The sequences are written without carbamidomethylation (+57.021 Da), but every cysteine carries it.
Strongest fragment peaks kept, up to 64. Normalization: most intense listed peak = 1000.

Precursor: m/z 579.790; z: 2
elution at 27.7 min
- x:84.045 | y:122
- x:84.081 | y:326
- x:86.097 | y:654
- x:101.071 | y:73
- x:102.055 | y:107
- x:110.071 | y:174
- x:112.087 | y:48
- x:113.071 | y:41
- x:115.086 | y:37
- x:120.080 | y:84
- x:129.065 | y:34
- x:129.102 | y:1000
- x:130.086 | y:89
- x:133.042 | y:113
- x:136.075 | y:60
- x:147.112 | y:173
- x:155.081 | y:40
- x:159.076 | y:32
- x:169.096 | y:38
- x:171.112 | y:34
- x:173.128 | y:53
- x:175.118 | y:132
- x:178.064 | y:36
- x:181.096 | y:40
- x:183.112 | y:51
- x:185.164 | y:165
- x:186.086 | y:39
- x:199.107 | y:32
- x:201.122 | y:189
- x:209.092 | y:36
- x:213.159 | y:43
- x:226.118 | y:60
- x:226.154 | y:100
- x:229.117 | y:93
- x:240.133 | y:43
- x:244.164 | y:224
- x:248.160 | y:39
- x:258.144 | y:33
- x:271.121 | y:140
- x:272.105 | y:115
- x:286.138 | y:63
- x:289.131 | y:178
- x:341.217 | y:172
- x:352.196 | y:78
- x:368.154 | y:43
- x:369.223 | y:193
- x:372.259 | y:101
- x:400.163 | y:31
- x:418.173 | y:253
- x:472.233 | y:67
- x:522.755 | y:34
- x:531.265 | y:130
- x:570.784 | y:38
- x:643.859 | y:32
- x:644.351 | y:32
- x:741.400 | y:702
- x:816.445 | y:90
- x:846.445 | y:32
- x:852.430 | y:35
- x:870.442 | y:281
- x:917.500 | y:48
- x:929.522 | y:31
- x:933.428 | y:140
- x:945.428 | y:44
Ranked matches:
1. CKEPFQPPR, probability 0.99
PTMs: only the fixed ones
Elemental formula: C51H79N15O14S
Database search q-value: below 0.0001
Observed mass: 1157.565 Da
Residues the ladder does not order: C1-K2, F5-Q6
Annotation: y1 175.12 | y3 369.22 | y5 644.35 | y6 741.40 | y7 870.44 | b2 289.13 | b3 418.17 | y3-NH3 352.20 | y7-H2O 852.43 | b2-H2O 271.12 | b2-NH3 272.11 | b3-H2O 400.16 | a1 133.04 | precursor-H2O^2 570.78 | immonium E-H2O 84.05 | immonium K-NH3 84.08 | immonium Q 101.07 | immonium E 102.06 | immonium R-NH3 112.09 | immonium F 120.08

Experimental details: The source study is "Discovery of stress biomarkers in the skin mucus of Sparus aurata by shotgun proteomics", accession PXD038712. The material is from Sparus aurata. Experimental condition: material: skin mucus; treatment: hypoxia. Proteins were cut into peptides with trypsin. Spectrometer: Q Exactive.